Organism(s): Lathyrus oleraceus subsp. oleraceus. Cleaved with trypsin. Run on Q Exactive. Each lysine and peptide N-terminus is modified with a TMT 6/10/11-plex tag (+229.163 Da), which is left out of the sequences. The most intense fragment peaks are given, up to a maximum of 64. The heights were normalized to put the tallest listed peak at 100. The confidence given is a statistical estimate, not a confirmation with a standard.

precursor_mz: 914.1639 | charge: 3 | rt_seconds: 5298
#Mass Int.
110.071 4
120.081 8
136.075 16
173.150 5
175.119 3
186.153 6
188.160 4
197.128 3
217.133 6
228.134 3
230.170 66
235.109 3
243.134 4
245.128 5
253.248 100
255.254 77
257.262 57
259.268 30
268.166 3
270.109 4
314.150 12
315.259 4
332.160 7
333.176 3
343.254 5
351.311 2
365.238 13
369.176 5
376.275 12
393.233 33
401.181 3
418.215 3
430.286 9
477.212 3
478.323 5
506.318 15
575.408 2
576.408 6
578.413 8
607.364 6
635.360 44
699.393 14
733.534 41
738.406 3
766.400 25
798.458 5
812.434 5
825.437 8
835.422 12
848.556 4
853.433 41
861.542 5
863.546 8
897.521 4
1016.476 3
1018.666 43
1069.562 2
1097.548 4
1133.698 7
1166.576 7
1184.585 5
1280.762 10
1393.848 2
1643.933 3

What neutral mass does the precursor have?
Evaluating 3 × (m/z − 1.00728) gives 2739.470 Da.

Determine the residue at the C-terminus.
Lysine (K).

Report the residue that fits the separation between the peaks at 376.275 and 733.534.
For a gap of 357.259, the match is lysine (K) with a TMT 6/10/11-plex tag, with residue mass 357.258.

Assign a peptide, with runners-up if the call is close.
YIEMSPFSYLFDGLDKK
Reliability: very strong

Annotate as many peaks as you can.
120.08: Imm-F
136.08: Imm-Y
217.13: PF-CO internal
230.17: cleaved tag
235.11: FS internal
243.13: IE internal
245.13: PF internal
314.15: SPF-H2O internal
332.16: SPF internal
365.24: a1
376.28: y1
393.23: b1
478.32: a2
506.32: b2
607.36: a3
635.36: b3
733.53: y2
738.41: a4
766.40: b4
825.44: a5
835.42: b5-H2O
848.56: y3
853.43: b5
1018.67: y5
1069.56: a7
1097.55: b7
1133.70: y6
1166.58: b8-H2O
1184.59: b8
1280.76: y7
1393.85: y8
1643.93: y10

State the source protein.
dihydropyrimidinase (KIW84_020585, A0A9D4Y6S0, Pisum sativum), residues 507 to 523.